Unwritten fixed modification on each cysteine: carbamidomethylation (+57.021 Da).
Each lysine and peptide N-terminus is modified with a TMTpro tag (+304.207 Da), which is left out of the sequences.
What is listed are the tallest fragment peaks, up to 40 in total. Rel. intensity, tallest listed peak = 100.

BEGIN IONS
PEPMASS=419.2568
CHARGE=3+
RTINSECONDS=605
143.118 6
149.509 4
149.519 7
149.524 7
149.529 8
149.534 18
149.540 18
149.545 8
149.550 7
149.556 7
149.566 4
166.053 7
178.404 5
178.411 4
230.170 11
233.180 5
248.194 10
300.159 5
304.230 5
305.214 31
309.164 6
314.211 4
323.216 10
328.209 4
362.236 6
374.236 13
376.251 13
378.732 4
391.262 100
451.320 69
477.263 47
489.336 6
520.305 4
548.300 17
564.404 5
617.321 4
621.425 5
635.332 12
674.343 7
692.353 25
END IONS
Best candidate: GDASGLK
ID confidence: near certain
Modifications: only the fixed ones; Chemical formula: C42[13C]14H96N10[15N]4O17; Theoretical neutral mass: 1254.7429 Da; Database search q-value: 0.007; Order not shown by the fragments: none
Ions assigned: tag ion = 305.21; b1 = 362.24; y1 = 451.32; b2 = 477.26; a3 = 520.31; b3 = 548.30; y2 = 564.40; b4-H2O = 617.32; y3 = 621.43; b4 = 635.33; b5-H2O = 674.34; b5 = 692.35

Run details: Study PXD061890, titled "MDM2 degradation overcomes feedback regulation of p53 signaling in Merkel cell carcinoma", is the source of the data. Organism of origin: Homo sapiens. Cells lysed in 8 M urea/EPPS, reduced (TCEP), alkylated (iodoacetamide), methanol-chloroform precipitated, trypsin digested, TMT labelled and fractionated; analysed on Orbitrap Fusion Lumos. The peptides come from proteins digested with trypsin. MS2 spectra: HCD, acquired on Orbitrap Fusion Lumos.